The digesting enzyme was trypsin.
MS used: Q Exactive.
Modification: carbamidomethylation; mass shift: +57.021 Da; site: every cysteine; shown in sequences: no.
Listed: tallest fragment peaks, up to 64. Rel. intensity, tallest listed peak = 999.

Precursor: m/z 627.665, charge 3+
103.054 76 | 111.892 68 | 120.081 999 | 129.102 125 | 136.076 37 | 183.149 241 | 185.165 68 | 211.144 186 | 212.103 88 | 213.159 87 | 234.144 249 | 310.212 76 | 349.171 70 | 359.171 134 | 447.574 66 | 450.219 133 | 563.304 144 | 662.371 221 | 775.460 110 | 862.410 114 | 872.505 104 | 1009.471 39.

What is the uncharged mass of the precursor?
Result 1879.973 Da; calc: (m/z − 1.00728) × 3.

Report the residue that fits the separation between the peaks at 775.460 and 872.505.
The observed gap, 97.045, agrees with the residue mass of proline (P), 97.053.

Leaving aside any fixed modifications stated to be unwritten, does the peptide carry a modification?
Modifications to report: none.

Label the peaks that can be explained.
234.144 is y2 | 349.171 is y3 | 450.219 is y4 | 563.304 is y5 | 662.371 is y6 | 775.460 is y7 | 872.505 is y8 | 211.144 is b2 | 862.410 is b7 | 1009.471 is b8 | 129.102 is y1-18 | 183.149 is a2 | 185.165 is int IV-28 | 212.103 is int PN | 213.159 is int IV | 310.212 is int PIV | 359.171 is int PNF | 120.081 is Imm-F

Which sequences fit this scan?
LPNFFENFPIVLTDSK, probability 99%